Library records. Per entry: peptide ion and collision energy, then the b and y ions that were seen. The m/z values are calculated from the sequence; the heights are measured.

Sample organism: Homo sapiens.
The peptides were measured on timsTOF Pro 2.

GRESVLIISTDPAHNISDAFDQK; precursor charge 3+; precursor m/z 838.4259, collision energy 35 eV
430.204 : 876 = b4
537.267 : 500 = y4
587.778 : 551 = y10^2+
608.304 : 344 = y5
623.297 : 448 = y11^2+
642.357 : 298 = b6
671.823 : 448 = y12^2+
729.336 : 675 = y13^2+
795.915 : 811 = b15^2+
823.376 : 655 = y15^2+
852.457 : 402 = b16^2+
868.525 : 441 = b8
953.487 : 843 = b18^2+
955.557 : 545 = b9
989.005 : 999 = b19^2+
993.002 : 545 = y18^2+
1037.490 : 519 = y9
1062.540 : 714 = b20^2+
1120.053 : 441 = b21^2+
1171.632 : 739 = b11
1184.082 : 324 = b22^2+
1339.722 : 331 = b13

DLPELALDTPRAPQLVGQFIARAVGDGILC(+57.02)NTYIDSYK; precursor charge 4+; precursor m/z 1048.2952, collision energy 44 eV
229.118 : 106 = b2
326.171 : 514 = b3
397.208 : 346 = y3
455.214 : 893 = b4
568.298 : 670 = b5
625.319 : 553 = y5
639.335 : 815 = b6
695.372 : 725 = b13^2+
752.419 : 352 = b7
815.944 : 508 = b15^2+
867.446 : 279 = b8
889.430 : 368 = y7
968.494 : 352 = b9
1003.473 : 374 = y8
1008.496 : 312 = y18^2+
1031.552 : 737 = b19^2+
1065.038 : 999 = y19^2+
1138.573 : 257 = y20^2+
1202.602 : 502 = y21^2+
1221.647 : 380 = b11
1231.113 : 117 = y22^2+
1276.588 : 536 = y10
1280.647 : 463 = y23^2+
1286.716 : 296 = b24^2+
1292.684 : 179 = b12
1401.218 : 447 = y25^2+
1401.251 : 419 = b27^2+
1457.793 : 179 = b28^2+

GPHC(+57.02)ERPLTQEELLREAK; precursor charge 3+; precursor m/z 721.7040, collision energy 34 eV
347.193 : 859 = y3
369.161 : 410 = b6^2+
429.756 : 999 = y7^2+
558.306 : 837 = y9^2+
581.214 : 225 = b5
616.378 : 798 = y5
729.462 : 697 = y6
858.504 : 341 = y7
936.486 : 666 = y15^2+
947.452 : 604 = b8
973.481 : 496 = b16^2+
987.547 : 225 = y8
1005.015 : 790 = y16^2+
1115.605 : 573 = y9
1426.790 : 194 = y12

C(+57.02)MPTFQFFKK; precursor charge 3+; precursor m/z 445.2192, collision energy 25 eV
275.208 : 450 = y2
285.176 : 423 = y4^2+
292.078 : 552 = b2
389.131 : 135 = b3
422.276 : 826 = y3
473.263 : 325 = y7^2+
490.179 : 288 = b4
521.790 : 802 = y8^2+
569.345 : 498 = y4
587.310 : 250 = y9^2+
637.247 : 122 = b5
697.403 : 637 = y5
765.306 : 163 = b6
844.472 : 999 = y6
945.519 : 589 = y7
1042.572 : 122 = y8

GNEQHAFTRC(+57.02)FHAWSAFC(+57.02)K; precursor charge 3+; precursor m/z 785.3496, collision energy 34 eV
307.143 : 580 = y2
454.212 : 537 = y3
566.232 : 338 = b5
612.281 : 48 = y5
637.269 : 370 = b6
743.326 : 999 = b12^2+
778.844 : 483 = b13^2+
784.337 : 521 = b7
785.856 : 521 = y12^2+
798.360 : 290 = y6
869.397 : 387 = y7
871.884 : 414 = b14^2+
894.909 : 553 = y14^2+
950.918 : 279 = b16^2+
963.438 : 376 = y15^2+
1006.456 : 48 = y8
1104.468 : 414 = b18^2+
1201.517 : 338 = b10

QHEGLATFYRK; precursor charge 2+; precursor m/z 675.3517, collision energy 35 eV
266.125 : 414 = b2
395.167 : 999 = b3
565.273 : 193 = b5
613.346 : 414 = y4
636.310 : 592 = b6
714.393 : 606 = y5
785.430 : 606 = y6
955.536 : 171 = y8
1084.579 : 692 = y9
1203.591 : 143 = b10